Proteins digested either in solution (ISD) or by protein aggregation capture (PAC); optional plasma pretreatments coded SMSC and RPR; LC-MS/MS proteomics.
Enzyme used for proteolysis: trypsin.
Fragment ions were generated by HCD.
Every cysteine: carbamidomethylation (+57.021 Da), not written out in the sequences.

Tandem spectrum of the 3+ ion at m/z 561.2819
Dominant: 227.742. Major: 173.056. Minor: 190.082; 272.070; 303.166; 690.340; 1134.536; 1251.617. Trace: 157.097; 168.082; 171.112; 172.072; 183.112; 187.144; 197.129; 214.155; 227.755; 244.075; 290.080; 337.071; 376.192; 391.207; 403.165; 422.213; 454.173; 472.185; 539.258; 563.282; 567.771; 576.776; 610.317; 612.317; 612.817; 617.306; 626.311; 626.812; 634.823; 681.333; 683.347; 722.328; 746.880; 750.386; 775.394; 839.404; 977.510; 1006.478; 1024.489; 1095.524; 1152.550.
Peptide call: ECISIHVGQAGVQIGN
Reliability: 0.99
Chemical formula: C70H116N22O24S
Theoretical neutral mass: 1680.8254 Da
Precursor mass error: -0.9 ppm
Intensity explained: 48%
Bonds covered: 10 of 15
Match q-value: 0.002
Measured neutral mass: 1680.824 Da
Peptide ends: one end was not made by the enzyme
Residues whose order the peaks leave open: E1-C2, S4-V7, G8-Q9
Peak labels: y2 (190.082), y3 (303.166), b2 (290.080), b3 (403.165), b7 (839.404), b9 (1024.489), b10 (1095.524), b11 (1152.550), b11^2+ (576.776), b12 (1251.617), b12^2+ (626.311), b13^2+ (690.340), b14^2+ (746.880), b15^2+ (775.394), y2-H2O (172.072), y2-NH3 (173.056), b2-H2O (272.070), b4-H2O (472.185), b6-H2O (722.328), b9-H2O (1006.478), b10-H2O^2+ (539.258), b11-H2O (1134.536), b11-H2O^2+ (567.771), b12-H2O^2+ (617.306), b13-H2O^2+ (681.333), VG internal (157.097), IG internal (171.112), HVGQ internal (422.213), b12^2+ 13C (626.812)